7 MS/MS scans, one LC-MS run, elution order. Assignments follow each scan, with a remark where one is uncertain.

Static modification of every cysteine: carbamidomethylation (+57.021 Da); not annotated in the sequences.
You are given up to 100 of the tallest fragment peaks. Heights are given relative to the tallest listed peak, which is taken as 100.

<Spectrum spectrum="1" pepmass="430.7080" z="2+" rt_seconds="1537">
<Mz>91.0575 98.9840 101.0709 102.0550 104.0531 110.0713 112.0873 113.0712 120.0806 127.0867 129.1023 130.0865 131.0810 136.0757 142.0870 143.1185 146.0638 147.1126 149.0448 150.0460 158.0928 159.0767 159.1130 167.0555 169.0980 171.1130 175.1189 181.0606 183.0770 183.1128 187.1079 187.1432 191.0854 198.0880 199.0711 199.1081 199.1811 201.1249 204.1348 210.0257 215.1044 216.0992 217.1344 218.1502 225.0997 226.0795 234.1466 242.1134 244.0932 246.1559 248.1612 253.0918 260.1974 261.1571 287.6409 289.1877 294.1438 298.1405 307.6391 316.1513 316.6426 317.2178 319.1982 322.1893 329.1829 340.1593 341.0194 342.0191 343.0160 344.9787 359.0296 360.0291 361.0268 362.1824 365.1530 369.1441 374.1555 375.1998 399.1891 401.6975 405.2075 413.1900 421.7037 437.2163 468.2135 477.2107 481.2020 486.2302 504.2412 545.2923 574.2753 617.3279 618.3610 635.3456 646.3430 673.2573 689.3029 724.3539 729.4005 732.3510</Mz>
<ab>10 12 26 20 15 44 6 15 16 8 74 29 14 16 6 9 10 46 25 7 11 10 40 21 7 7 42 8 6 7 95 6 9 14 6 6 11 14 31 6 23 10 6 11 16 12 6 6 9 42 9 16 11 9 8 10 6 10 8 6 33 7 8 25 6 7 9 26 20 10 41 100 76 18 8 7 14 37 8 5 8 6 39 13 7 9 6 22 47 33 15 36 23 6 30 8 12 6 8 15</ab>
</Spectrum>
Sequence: QDLEEAR (confidence 0.98)
Share of listed intensity explained: 21%
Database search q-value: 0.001
From protein: Probable prefoldin subunit 6 (692882, Q2F5Z8)
Protein's organism: Bombyx mori
Labelled peaks: y1 (175.1189), y2 (246.1559), y3 (375.1998), y4 (504.2412), y5 (617.3279), y6 (732.3510), b2 (244.0932), y1-NH3 (158.0928), y4-H2O (486.2302), b2-H2O (226.0795), b4-H2O (468.2135), a1 (101.0709), a2 (216.0992), a3 (329.1829), prec-H2O++ (421.7037), imm E (102.0550), imm R-NH3 (112.0873)

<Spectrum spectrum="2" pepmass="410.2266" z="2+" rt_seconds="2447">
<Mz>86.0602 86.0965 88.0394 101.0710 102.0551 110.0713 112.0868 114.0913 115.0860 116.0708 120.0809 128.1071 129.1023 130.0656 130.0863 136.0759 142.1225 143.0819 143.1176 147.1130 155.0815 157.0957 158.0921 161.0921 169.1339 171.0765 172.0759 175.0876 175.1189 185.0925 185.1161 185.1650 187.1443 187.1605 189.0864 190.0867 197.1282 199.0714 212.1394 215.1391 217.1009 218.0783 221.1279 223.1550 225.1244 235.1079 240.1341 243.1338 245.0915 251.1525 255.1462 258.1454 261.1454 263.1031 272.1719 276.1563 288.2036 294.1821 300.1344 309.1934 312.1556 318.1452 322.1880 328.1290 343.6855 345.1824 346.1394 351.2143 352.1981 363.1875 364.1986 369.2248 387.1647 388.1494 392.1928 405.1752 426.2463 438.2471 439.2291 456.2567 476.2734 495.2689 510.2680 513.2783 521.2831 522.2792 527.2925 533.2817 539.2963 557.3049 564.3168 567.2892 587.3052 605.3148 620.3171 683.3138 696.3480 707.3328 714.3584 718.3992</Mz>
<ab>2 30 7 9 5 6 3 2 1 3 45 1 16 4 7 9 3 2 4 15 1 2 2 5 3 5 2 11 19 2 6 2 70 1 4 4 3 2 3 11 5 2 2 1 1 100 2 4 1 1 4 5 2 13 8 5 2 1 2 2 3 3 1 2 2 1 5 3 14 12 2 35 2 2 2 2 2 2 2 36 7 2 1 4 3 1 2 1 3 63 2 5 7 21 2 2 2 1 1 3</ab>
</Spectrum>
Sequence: TIELSEK (confidence 0.95)
Share of listed intensity explained: 28%
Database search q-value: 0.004
From protein: Bm44 (Bm44, Q75RW2)
Protein's organism: Bombyx mori
Labelled peaks: y1 (147.1130), y2 (276.1563), y3 (363.1875), y4 (476.2734), y5 (605.3148), y6 (718.3992), b2 (215.1391), y1-H2O (129.1023), y1-NH3 (130.0863), y2-H2O (258.1454), y5-H2O (587.3052), b2-H2O (197.1282), a2 (187.1443), imm L/I (86.0965), imm E (102.0551)

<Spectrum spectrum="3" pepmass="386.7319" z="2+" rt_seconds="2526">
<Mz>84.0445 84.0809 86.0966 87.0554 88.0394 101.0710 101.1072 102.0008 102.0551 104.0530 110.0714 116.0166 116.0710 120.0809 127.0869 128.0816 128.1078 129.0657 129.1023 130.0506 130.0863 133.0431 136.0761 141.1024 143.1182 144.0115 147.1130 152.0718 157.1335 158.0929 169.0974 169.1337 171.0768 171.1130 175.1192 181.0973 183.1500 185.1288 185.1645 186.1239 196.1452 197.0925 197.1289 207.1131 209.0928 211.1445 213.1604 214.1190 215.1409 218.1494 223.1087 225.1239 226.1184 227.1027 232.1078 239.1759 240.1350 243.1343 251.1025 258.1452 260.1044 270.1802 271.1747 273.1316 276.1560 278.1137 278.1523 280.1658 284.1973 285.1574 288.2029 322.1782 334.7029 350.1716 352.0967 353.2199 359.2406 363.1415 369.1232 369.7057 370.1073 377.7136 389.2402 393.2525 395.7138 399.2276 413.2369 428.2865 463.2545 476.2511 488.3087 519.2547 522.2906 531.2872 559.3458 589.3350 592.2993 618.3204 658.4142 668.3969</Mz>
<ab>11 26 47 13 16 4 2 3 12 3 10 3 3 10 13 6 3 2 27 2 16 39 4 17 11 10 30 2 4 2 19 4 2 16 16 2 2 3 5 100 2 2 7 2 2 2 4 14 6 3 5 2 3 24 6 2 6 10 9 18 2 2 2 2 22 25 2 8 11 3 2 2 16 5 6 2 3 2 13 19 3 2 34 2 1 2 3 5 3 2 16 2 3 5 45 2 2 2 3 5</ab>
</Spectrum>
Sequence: NVAVLEK (confidence 0.95)
Share of listed intensity explained: 49%
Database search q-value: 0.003
Labelled peaks: y1 (147.1130), y2 (276.1560), y3 (389.2402), y4 (488.3087), y5 (559.3458), y6 (658.4142), b2 (214.1190), b3 (285.1574), y1-H2O (129.1023), y1-NH3 (130.0863), y2-H2O (258.1452), y5-H2O++ (271.1747), b2-NH3 (197.0925), a1 (87.0554), a2 (186.1239), int. VAV (270.1802), int. AVL (284.1973), int. AVLE (413.2369), imm E-H2O (84.0445), imm K-NH3 (84.0809), imm L/I (86.0966), imm K (101.1072), imm E (102.0551)

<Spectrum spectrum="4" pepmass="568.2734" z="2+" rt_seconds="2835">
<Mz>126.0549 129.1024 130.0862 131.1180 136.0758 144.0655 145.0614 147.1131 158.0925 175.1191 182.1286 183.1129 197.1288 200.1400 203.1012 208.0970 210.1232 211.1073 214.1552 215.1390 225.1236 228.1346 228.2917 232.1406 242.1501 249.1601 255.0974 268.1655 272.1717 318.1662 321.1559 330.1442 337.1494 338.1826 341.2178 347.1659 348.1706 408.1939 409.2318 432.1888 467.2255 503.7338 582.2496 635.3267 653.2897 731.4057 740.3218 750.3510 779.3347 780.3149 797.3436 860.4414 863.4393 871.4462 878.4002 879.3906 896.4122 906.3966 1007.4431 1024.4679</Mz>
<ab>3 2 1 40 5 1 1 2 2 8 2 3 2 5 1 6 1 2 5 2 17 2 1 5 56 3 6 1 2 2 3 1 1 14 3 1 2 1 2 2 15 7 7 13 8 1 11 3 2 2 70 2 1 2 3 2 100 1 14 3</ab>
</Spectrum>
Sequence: [Acetyl]-TEIDPEHPR (confidence 0.90)
Share of listed intensity explained: 8%
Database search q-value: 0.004
From protein: Probable methylthioribulose-1-phosphate dehydratase (101745355, A0A8R2AFV3)
Protein's organism: Bombyx mori
Labelled peaks: y1 (175.1191), y2 (272.1717), y3 (409.2318), y5 (635.3267), y5++ (318.1662), y6 (750.3510), y7 (863.4393), b1 (144.0655), y1-NH3 (158.0925), b2-H2O (255.0974)

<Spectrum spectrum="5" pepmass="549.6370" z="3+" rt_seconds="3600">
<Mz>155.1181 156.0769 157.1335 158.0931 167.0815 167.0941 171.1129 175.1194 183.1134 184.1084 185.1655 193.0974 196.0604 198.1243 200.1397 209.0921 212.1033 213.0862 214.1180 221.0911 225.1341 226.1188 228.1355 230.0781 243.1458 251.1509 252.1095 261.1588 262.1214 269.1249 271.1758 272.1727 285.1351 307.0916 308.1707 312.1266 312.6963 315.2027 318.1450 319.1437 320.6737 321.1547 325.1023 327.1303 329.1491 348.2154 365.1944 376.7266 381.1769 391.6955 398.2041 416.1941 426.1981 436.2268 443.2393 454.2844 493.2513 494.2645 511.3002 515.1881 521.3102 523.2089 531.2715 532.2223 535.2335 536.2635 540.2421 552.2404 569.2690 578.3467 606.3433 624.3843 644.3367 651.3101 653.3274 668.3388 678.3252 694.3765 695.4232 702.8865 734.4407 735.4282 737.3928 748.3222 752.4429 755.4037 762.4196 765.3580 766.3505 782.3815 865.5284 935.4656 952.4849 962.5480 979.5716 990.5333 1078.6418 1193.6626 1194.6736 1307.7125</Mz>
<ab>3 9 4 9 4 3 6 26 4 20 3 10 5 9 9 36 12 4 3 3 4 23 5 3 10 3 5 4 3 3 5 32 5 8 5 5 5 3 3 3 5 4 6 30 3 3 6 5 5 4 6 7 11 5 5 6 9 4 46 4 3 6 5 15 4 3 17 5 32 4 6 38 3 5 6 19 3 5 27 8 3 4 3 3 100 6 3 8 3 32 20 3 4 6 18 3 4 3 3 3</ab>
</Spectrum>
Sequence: RDIENPGLGVPGGLPR (confidence 0.90)
Share of listed intensity explained: 34%
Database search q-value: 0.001
From protein: Proteasome inhibitor PI31 subunit (101736771, A0A8R1WJR8)
Protein's organism: Bombyx mori
Labelled peaks: y1 (175.1194), y2 (272.1727), y7 (695.4232), y7++ (348.2154), y8 (752.4429), y8++ (376.7266), y9 (865.5284), b7 (782.3815), b7++ (391.6955), b9 (952.4849), y1-NH3 (158.0931), y15-NH3++ (737.3928), b3-H2O++ (184.1084), b7-NH3 (765.3580), b9-NH3 (935.4656), int. PGG (212.1033), int. GLG (228.1355), int. NPG (269.1249), int. PGLGVP (521.3102)

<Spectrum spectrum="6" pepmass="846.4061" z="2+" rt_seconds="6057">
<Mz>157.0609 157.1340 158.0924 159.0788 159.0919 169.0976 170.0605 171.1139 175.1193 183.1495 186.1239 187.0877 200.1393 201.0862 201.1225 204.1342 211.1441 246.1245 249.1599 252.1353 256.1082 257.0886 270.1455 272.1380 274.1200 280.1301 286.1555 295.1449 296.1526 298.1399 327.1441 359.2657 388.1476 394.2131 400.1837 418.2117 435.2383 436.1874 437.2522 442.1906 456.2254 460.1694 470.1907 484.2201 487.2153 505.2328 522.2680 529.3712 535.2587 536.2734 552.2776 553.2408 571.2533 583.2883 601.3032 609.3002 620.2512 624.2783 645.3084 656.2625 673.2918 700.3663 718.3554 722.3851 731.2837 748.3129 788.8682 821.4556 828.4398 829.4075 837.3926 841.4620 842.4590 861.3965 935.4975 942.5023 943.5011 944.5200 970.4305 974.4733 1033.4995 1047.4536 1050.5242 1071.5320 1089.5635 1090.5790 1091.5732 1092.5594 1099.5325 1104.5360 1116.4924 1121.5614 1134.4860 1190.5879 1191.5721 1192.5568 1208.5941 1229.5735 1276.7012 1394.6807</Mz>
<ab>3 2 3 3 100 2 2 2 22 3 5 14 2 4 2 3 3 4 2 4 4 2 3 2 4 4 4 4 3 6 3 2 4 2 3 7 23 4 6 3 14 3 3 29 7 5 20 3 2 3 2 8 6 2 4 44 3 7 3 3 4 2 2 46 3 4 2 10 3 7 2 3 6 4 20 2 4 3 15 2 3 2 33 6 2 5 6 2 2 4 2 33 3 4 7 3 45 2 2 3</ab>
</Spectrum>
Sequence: [Gln->pyro-Glu]-QSVWSADNVISSPYR (confidence 0.99)
Share of listed intensity explained: 72%
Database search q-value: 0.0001
From protein: Luciferin 4-monooxygenase (101747041, A0A8R1WI92)
Protein's organism: Bombyx mori
Labelled peaks: y1 (175.1193), y3 (435.2383), y4 (522.2680), y5 (609.3002), y6 (722.3851), y7 (821.4556), y8 (935.4975), y9 (1050.5242), y10 (1121.5614), y11 (1208.5941), y12 (1394.6807), b3 (298.1399), b4 (484.2201), b5 (571.2533), b9 (970.4305), y1-NH3 (158.0924), y3-NH3 (418.2117), y9-NH3 (1033.4995), y10-NH3 (1104.5360), y10-H2O++ (552.2776), y11-H2O (1190.5879), y11-NH3 (1191.5721), b3-H2O (280.1301), b5-H2O (553.2408), b6-H2O (624.2783), a3 (270.1455), a4 (456.2254), int. SA (159.0788), int. IS (201.1225), int. WS-CO (246.1245), int. WS-H2O (256.1082), int. WS (274.1200), int. VW (286.1555), int. SADN (388.1476), int. ADNV (400.1837), imm W (159.0919)

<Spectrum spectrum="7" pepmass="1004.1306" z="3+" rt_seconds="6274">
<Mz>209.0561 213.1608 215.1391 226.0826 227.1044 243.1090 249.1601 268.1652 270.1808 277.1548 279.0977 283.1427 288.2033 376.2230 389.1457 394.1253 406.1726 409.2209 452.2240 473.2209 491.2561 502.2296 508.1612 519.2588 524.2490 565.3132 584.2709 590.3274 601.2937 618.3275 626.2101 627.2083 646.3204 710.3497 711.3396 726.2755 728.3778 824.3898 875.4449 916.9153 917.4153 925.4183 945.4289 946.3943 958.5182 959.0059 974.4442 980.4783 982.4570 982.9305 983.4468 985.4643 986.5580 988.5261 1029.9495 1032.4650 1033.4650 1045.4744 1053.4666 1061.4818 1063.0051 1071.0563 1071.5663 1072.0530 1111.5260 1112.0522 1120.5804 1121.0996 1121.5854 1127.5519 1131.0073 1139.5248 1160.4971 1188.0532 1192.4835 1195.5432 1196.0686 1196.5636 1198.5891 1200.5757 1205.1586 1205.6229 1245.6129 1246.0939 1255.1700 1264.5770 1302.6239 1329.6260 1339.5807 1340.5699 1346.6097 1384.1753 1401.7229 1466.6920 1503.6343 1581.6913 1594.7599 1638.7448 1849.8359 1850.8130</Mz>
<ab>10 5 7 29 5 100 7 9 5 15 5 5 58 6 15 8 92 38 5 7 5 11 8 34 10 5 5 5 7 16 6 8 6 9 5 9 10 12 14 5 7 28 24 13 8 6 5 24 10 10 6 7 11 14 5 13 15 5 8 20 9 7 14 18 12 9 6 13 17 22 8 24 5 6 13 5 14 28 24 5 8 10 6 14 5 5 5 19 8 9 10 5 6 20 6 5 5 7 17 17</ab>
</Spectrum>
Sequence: unassigned
Some peaks fit a peptide that may have been co-isolated: NQYLVLGVGTNPNGDHMAFGVNSVDSFR, 3+, precursor 1003.48. Ions: b2 (243.1090), b3 (406.1726), y3 (409.2209), b4 (519.2588), y4 (524.2490), b5 (618.3275), y6 (710.3497), y7 (824.3898), y9 (980.4783), y10 (1127.5519), y11 (1198.5891), y12 (1329.6260), y13 (1466.6920), y17 (1849.8359)

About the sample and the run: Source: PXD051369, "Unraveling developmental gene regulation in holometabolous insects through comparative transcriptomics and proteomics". The sample is from Bombyx mori. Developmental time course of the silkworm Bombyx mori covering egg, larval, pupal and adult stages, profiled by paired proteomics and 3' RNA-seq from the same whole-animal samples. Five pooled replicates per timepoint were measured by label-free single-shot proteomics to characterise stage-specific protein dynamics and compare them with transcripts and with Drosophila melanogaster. The sample: material: whole animal; time: egg, freshly laid (white); stage: egg. The proteins were cleaved with trypsin. Recorded with HCD fragmentation (instrument: Orbitrap Exploris 480).